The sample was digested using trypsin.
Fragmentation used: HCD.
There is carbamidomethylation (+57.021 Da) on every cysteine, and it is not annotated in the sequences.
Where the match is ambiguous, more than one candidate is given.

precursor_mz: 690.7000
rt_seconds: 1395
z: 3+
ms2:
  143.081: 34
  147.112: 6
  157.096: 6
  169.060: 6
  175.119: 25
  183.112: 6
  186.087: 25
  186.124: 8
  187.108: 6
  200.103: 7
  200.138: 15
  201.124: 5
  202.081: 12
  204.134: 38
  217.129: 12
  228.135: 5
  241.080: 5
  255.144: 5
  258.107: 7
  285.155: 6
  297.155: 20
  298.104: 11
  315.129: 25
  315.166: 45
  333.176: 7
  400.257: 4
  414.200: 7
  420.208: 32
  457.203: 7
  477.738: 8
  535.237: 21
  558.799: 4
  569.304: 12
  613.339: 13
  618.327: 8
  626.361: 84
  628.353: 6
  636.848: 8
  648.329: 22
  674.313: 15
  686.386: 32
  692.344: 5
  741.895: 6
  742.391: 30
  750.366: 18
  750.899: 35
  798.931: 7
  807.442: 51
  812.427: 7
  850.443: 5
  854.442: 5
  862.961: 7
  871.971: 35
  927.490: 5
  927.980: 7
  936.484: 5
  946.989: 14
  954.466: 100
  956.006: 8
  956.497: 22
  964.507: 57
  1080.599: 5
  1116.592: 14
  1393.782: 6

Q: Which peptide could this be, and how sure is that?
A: [Carbamyl]-VGQEIEVRPGIVSKDSEGK
Conf.: 99%

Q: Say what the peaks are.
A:
143.081 b1
147.112 y1
186.087 GQ internal
186.124 y2-H2O
187.108 y2-NH3
200.103 b2
204.134 y2
258.107 QE internal
315.129 GQE internal
315.166 y3-H2O
333.176 y3
420.208 y4
457.203 b4
535.237 y5
558.799 y11^2+
636.848 y12^2+
686.386 y13^2+
741.895 y14-H2O^2+
742.391 y14-NH3^2+
750.366 y7
750.899 y14^2+
798.931 y15-NH3^2+
807.442 y15^2+
862.961 y16-H2O^2+
871.971 y16^2+
927.490 y17-NH3^2+
936.484 b8-H2O
956.006 y18-NH3^2+
964.507 y18^2+
1116.592 y11

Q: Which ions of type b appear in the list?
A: b1, b2 and b4.